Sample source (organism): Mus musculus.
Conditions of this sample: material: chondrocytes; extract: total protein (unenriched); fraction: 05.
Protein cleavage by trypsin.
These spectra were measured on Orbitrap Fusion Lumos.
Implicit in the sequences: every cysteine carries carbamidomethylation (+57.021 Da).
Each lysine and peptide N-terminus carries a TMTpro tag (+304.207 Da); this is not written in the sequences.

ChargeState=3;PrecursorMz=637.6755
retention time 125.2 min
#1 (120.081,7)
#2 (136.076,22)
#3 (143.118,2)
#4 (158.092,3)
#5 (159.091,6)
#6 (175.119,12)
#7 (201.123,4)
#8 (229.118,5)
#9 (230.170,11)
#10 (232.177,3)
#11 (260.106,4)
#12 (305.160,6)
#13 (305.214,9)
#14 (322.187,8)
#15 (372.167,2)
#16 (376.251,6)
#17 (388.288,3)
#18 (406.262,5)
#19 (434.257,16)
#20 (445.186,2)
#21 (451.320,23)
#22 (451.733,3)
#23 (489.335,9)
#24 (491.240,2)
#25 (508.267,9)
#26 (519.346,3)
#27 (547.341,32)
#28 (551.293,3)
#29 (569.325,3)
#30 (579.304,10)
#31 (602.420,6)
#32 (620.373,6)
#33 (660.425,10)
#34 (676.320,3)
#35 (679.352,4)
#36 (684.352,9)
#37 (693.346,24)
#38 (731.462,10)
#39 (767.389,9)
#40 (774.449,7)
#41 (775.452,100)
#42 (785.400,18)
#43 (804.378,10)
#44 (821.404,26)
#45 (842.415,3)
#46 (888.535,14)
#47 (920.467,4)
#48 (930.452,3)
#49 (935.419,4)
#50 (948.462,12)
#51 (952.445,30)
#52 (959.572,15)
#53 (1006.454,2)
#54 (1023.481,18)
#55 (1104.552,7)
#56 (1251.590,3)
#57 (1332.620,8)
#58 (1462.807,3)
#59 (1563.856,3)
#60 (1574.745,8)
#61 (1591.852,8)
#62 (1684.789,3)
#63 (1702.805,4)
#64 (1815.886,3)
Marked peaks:
- imm(F), 120.081
- y1-NH3, 158.092
- imm(W), 159.091
- y1, 175.119
- int. LD-CO, 201.123
- int. LD, 229.118
- int. MQ, 260.106
- y2-NH3, 305.160
- cleaved tag, 305.214
- y2, 322.187
- int. NAW, 372.167
- a1, 406.262
- b1, 434.257
- int. AMQN, 445.186
- y3-NH3, 491.240
- y3, 508.267
- a2, 519.346
- b2, 547.341
- y4, 579.304
- b3, 660.425
- y5-NH3, 676.320
- y5, 693.346
- b4, 775.452
- y6-NH3, 804.378
- y6, 821.404
- b5, 888.535
- y7-NH3, 935.419
- y7, 952.445
- b6, 959.572
- y8-NH3, 1006.454
- y8, 1023.481
- y10, 1251.590
Sequence: ELLDLAMQNAWFR
Confidence: very strong, 99%
Modified residues: only the fixed ones
Elemental formula: C81[13C]7H136N20[15N]2O23S
Theoretical neutral mass: 1910.0045 Da
Error: +0.1 ppm
Explained intensity: 64%
Cleavages seen: 12 of 12
Neutral mass: 1910.005 Da